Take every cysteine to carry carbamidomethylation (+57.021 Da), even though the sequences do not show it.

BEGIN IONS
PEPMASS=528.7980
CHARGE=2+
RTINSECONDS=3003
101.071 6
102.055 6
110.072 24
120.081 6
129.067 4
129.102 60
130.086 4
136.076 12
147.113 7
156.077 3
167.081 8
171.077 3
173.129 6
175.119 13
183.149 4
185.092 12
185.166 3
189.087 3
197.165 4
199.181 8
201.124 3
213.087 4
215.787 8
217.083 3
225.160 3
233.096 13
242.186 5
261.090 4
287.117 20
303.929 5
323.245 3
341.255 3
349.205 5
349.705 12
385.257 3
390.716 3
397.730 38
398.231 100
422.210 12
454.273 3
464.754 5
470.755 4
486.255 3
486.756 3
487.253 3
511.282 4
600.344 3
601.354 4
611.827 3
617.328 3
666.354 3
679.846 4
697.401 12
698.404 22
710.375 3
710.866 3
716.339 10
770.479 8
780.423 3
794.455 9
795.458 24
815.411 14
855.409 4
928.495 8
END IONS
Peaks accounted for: y2 at 287.117, y7 at 716.339, y8 at 815.411, y9 at 928.495, y9 2+ at 464.754, b2 at 242.186, b3 at 341.255, b8 at 770.479, b9 2+ at 454.273, b2-NH3 at 225.160, b3-H2O at 323.245, immonium H at 110.072
Candidate: KLVGATTVHM (99%)
Modifications: none
Molecular formula: C46H81N13O13S
Theoretical neutral mass: 1055.5798 Da
Share of listed intensity explained: 17%
Bonds covered: 5 of 9
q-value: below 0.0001
Protein match: D-glutamate cyclase, mitochondrial (Dglucy, Q8BH86)
Residues: 608-617
Protein's organism: Mus musculus
Measured neutral mass: 1055.581 Da
Probable second peptide in the scan: EMPPTNPIR (2+), giving y1 at 175.119, b2 at 261.090, y3 at 385.257, y5 at 600.344, y6 at 697.401, y7 at 794.455

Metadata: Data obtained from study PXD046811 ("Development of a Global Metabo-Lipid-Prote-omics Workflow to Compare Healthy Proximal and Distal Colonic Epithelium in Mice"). The sample was obtained from Mus musculus. Recorded for this sample: genotype: wild type; health: healthy. Digestion was done with trypsin. MS instrument: Q Exactive HF-X | fragmentation: HCD.